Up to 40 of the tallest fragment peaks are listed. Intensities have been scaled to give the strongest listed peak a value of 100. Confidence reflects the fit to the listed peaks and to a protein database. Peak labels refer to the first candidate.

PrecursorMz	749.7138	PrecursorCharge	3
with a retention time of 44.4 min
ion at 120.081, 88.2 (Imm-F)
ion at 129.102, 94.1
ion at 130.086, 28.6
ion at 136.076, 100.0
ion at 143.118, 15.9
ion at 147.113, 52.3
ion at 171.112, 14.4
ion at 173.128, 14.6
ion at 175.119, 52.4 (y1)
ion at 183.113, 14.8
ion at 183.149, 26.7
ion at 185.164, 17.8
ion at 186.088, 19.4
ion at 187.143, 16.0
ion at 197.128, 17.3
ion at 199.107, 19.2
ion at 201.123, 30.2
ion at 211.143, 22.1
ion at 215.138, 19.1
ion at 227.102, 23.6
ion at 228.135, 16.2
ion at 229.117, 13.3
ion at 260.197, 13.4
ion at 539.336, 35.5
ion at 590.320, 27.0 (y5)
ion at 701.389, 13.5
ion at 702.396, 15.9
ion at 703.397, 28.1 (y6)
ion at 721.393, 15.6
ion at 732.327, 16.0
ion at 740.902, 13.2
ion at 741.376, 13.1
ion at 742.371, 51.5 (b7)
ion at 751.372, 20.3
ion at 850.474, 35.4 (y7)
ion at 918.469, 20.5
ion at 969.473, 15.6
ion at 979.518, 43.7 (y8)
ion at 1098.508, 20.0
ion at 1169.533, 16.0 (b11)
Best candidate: KLDNAAEPESNVEFLTQVSR (90%)
Modifications: none; Monoisotopic mass: 2246.1179 Da; Share of listed intensity explained: 30%; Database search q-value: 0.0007; Observed mass: 2246.120 Da; Order not fixed by the main ion series: K1-E7, P8-N11, T16-S19

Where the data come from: Organism: Arabidopsis thaliana. The peptides come from proteins digested with trypsin. Tandem mass spectra were obtained on Orbitrap Exploris 480 by means of HCD fragmentation.